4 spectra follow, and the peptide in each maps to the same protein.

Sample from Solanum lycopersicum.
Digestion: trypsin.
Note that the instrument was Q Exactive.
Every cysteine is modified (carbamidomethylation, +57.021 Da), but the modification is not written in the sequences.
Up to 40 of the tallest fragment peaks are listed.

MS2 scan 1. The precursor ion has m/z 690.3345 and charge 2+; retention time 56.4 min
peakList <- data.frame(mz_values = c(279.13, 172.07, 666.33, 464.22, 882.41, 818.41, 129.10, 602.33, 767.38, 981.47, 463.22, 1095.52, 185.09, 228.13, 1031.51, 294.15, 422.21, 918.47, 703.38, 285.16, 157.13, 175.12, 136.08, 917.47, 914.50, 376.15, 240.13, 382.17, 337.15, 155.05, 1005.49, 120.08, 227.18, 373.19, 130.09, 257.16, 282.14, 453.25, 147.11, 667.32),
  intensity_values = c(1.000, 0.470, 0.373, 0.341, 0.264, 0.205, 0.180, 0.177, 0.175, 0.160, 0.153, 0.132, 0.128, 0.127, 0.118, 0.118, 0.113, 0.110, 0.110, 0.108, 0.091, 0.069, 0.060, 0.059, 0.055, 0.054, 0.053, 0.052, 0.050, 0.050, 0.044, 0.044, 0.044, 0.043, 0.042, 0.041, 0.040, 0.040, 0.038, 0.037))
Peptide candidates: {"GNINVDTPFGAM[Oxidation]K": "99%"}
Fragment assignments: y_1 (147.11) | y_2 (294.15) | y_4 (422.21) | y_6 (666.33) | y_7 (767.38) | y_8 (882.41) | y_9 (981.47) | y_10 (1095.52) | b_2 (172.07) | b_3 (285.16) | y_1-H2O (129.10) | y_1-NH3 (130.09) | y_6-CH4SO (602.33) | y_7-CH4SO (703.38) | y_8-CH4SO (818.41) | y_9-CH4SO (917.47) | y_10-CH4SO (1031.51) | b_2-NH3 (155.05) | b_4-NH3 (382.17) | a_3 (257.16) | internal PFGA (373.19) | F immonium (120.08)

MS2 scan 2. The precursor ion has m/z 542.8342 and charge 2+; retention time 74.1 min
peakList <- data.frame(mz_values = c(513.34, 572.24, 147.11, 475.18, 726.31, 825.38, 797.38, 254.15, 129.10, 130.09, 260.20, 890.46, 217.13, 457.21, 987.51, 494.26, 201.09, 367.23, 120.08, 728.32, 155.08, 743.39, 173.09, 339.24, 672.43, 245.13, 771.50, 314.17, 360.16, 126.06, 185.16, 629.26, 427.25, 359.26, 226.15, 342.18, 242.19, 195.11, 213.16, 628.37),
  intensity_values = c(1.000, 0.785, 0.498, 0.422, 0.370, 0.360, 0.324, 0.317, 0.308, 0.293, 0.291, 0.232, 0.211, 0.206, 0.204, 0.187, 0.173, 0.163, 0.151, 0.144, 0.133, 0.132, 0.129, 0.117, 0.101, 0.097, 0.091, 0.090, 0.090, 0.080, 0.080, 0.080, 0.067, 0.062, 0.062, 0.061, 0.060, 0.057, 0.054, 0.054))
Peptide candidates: {"AEIVVDVLVK": "95%"}
Fragment assignments: y_1 (147.11) | y_3 (359.26) | y_6 (672.43) | y_7 (771.50) | b_2 (201.09) | b_3 (314.17) | y_1-H2O (129.10) | y_1-NH3 (130.09) | a_2 (173.09)

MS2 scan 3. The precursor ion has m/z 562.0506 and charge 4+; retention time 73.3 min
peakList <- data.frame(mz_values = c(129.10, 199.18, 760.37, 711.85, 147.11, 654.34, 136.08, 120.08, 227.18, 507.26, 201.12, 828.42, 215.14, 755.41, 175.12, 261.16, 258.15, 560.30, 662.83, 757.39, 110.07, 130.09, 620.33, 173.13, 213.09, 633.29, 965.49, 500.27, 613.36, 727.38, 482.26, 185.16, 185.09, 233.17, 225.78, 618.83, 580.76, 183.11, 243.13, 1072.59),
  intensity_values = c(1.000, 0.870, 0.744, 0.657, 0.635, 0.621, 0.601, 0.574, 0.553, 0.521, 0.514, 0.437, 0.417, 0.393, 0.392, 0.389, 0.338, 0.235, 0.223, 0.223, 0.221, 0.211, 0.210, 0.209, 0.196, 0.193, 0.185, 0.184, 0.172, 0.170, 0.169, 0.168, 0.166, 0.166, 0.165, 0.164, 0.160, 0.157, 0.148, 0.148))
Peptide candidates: {"ELLSGLIPDAGTIHAHGSETVK": "99%"}
Fragment assignments: y_1 (147.11) | y_6 (620.33) | y_7 (757.39) | y_8 (828.42) | y_9 (965.49) | y_12++ (618.83) | y_13++ (654.34) | y_14++ (711.85) | y_15++ (760.37) | y_15+++ (507.26) | b_2 (243.13) | b_5 (500.27) | b_6 (613.36) | y_1-H2O (129.10) | y_1-NH3 (130.09) | b_5-H2O (482.26) | a_2 (215.14) | internal LS-CO (173.13) | internal LS-H2O (183.11) | internal PD-CO (185.09) | internal LL-CO (199.18) | internal LS (201.12) | internal PD (213.09) | internal LL (227.18) | internal LSG (258.15) | H immonium (110.07)

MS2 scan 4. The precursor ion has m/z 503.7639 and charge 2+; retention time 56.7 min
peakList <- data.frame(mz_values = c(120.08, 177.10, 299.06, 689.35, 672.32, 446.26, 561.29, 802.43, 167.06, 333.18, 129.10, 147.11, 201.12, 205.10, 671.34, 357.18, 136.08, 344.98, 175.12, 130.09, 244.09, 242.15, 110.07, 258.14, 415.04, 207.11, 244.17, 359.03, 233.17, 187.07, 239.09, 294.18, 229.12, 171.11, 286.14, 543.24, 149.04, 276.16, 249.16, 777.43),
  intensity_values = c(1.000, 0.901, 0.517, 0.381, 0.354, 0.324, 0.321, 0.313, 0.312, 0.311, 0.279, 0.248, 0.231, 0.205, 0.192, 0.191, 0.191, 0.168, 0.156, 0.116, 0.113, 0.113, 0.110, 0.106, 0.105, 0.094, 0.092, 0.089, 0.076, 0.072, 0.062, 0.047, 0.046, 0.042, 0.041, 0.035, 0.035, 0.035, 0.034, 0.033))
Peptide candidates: {"GFIQDIGEK": "99%"}
Fragment assignments: y_1 (147.11) | y_2 (276.16) | y_3 (333.18) | y_4 (446.26) | y_5 (561.29) | y_6 (689.35) | y_7 (802.43) | b_2 (205.10) | y_1-H2O (129.10) | y_1-NH3 (130.09) | y_2-H2O (258.14) | y_6-H2O (671.34) | y_6-NH3 (672.32) | a_2 (177.10) | internal IG (171.11) | internal GE (187.07) | internal DI-CO (201.12) | internal DI (229.12) | internal IQ (242.15) | internal QD (244.09) | internal DIG (286.14) | internal IQD (357.18) | F immonium (120.08)

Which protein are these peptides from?
Water stress and hypersensitive response domain-containing protein (A0A3Q7HJ62).

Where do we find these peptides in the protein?
GFIQDIGEK (35-43), AEIVVDVLVK (70-79), ELLSGLIPDAGTIHAHGSETVK (101-122), GNINVDTPFGAMK (277-289).

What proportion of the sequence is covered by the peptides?
The peptides cover 54 of the 348 residues, i.e. 16%.